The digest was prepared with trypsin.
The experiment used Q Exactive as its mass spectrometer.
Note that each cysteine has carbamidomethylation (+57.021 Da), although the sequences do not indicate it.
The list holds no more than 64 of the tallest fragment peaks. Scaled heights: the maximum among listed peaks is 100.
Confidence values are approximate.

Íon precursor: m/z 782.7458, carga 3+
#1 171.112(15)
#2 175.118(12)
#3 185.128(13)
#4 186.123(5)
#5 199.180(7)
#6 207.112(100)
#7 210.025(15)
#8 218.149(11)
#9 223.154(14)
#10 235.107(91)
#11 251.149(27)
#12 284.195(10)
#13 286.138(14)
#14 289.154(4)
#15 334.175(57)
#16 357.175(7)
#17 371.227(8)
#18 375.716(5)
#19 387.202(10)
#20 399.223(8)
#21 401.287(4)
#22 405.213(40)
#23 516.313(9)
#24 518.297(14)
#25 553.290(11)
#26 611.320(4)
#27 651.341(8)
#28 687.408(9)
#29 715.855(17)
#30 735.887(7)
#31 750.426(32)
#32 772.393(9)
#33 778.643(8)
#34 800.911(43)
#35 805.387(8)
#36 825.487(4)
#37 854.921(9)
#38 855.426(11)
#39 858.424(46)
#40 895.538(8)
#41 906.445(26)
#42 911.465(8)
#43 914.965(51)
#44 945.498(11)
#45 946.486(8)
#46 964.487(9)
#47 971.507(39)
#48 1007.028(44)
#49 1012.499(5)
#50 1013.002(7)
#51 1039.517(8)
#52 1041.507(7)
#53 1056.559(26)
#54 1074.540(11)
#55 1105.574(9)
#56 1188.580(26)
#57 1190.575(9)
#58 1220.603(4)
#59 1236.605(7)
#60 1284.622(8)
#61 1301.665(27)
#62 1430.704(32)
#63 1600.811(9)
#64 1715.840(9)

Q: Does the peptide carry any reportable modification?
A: Negative.

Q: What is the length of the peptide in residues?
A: 21 residues in total.

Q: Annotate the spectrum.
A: 218.149 (y2 +AK) | 687.408 (y6) | 945.498 (y8 +EE) | 1074.540 (y9 +E) | 1188.580 (y10 +N) | 1301.665 (y11 +L) | 651.341 (y11^2) | 1430.704 (y12 +E) | 715.855 (y12^2) | 772.393 (y13^2 +I) | 1600.811 (y14 +G) | 800.911 (y14^2) | 1715.840 (y15 +D) | 858.424 (y15^2) | 914.965 (y16^2 +L) | 971.507 (y17^2 +I) | 1007.028 (y18^2 +A) | 1056.559 (y19^2 +V) | 235.107 (b2 +SF) | 334.175 (b3 +V) | 405.213 (b4 +A) | 518.297 (b5 +I) | 906.445 (y16-NH3^2) | 387.202 (b4-H2O) | 207.112 (a2) | 171.112 (internal-VA) | 185.128 (internal-AI) | 284.195 (internal-VAI) | 286.138 (internal-LDG) | 357.175 (internal-ELN) | 399.223 (internal-ILDG)

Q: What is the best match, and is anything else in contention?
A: SFVAILDGIELNEEEERLAAK
Estimated confidence: 99%
Not ruled out: -

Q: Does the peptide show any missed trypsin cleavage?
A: The enzyme failed to cut after R17, giving a count of 1.

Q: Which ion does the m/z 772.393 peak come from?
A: The ion at m/z 772.393 is y13^2, corresponding to the last 13 residues (IELNEEEERLAAK), charge 2+.

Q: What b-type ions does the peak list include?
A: b2, b3, b4 and b5.

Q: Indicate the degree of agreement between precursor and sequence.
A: The deviation from the calculated m/z of 782.7444 is +1.8 ppm.